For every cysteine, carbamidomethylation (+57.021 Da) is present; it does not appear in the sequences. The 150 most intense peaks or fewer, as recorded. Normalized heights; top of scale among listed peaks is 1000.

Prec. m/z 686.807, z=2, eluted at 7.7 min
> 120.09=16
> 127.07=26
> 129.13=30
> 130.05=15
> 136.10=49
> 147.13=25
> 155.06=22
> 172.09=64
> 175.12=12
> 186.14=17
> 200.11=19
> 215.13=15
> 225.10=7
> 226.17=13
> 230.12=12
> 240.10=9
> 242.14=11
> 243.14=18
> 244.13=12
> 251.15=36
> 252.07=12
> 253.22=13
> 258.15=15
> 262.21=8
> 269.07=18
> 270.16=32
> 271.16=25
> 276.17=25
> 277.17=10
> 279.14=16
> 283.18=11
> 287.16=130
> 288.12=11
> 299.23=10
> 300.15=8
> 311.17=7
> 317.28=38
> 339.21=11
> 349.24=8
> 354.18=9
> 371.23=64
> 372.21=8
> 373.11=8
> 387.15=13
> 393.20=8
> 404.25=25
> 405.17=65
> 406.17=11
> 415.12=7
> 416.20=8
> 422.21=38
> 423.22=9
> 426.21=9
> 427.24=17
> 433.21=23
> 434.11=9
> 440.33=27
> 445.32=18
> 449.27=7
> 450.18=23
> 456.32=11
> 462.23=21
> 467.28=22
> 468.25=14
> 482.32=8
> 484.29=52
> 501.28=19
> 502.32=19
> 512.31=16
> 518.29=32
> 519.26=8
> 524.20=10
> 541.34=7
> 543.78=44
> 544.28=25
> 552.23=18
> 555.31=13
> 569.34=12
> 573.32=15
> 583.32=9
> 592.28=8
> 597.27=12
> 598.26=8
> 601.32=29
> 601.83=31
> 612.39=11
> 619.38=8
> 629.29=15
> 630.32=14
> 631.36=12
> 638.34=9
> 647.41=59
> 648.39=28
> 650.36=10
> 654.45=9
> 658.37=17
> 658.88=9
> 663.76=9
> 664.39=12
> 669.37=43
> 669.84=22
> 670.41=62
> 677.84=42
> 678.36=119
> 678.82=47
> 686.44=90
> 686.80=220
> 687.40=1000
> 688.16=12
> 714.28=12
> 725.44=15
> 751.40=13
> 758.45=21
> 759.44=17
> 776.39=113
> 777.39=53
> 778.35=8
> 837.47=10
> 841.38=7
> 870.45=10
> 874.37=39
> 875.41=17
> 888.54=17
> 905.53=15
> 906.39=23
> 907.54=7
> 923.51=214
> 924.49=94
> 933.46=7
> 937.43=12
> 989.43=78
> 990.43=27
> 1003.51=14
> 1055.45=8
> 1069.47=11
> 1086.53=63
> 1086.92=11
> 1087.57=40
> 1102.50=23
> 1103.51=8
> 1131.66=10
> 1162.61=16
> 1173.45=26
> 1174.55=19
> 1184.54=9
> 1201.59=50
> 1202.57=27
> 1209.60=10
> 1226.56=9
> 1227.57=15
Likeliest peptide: GNDYFEENKEK, confident
PTMs: none
Elemental formula: C59H85N15O23
Monoisotopic mass: 1371.5943 Da
Share of listed intensity explained: 32%
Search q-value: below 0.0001
From protein: Tetratricopeptide TPR_2 repeat protein (Nmar_0681, A9A488)
Protein positions: 344-354
Neutral mass: 1371.599 Da
Order not fixed by the main ion series: G1-N2
Labelled peaks:
ion	m/z
y1	147.13
y2	276.17
y3	404.25
y4	518.29
y5	647.41
y6	776.39
y7	923.51
y7²⁺	462.23
y8	1086.53
y8²⁺	543.78
y9	1201.59
y9²⁺	601.32
b2	172.09
b3	287.16
b4	450.18
b5	597.27
b10	1226.56
y1-H2O	129.13
y2-H2O	258.15
y4-NH3	501.28
y6-H2O	758.45
y7-H2O	905.53
y9-NH3	1184.54
b2-NH3	155.06
b3-H2O	269.07
b3-NH3	270.16
b4-NH3	433.21
b10-NH3	1209.60
a4	422.21
p-H2O²⁺	677.84
imm. F	120.09
imm. Y	136.10
b4-NH3 isotope	434.11
y4 isotope	519.26
y5 isotope	648.39
y6 isotope	777.39
y7 isotope	924.49
y9 isotope	1202.57

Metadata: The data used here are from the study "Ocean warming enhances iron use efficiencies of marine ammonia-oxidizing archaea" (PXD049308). The sample was sourced from Nitrosopumilus maritimus SCM1. Recorded for this sample: strain: SCM1; material: whole cells; medium: trace metal clean medium with 1 mM ammonia. Peptides were produced with trypsin as the protease. MS instrument: Orbitrap Fusion. Fragments were measured at unit resolution, so match them within 0.5 m/z.